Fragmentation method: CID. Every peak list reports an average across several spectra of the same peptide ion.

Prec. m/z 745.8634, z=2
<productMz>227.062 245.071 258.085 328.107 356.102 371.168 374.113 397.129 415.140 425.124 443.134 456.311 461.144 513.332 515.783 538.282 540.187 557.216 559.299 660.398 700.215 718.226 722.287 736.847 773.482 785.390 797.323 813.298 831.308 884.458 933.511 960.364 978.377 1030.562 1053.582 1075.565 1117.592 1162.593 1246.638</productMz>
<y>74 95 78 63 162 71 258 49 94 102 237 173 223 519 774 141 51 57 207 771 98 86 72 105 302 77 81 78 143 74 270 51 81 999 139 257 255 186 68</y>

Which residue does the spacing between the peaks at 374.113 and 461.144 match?
The two peaks differ by 87.031; this matches serine (S), residue mass 87.032.

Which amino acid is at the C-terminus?
Lysine (K)

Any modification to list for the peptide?
Yes, modified as follows: carbamidomethylation on C6.

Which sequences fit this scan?
EDESPC[+57.0215]IFGPIVK, 0.99

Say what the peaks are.
  227.06 b2-H2O
  245.07 b2
  258.09 internal-PC[+57.0215]
  356.10 b3-H2O
  371.17 internal-PC[+57.0215]I
  374.11 b3
  443.13 b4-H2O
  456.31 y4
  461.14 b4
  513.33 y5
  515.78 y9++
  540.19 b5-H2O
  559.30 y10++
  660.40 y6
  700.22 b6-H2O
  718.23 b6
  736.85 precursor-H2O++
  773.48 y7
  813.30 b7-H2O
  831.31 b7
  933.51 y8
  960.36 b8-H2O
  978.38 b8
  1030.56 y9
  1117.59 y10
  1246.64 y11

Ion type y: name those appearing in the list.
y4, y5, y6, y7, y8, y9, y10 and y11.

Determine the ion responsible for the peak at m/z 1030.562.
mz=1030.562; ion=y9; description=the last 9 residues (PCIFGPIVK), charge 1+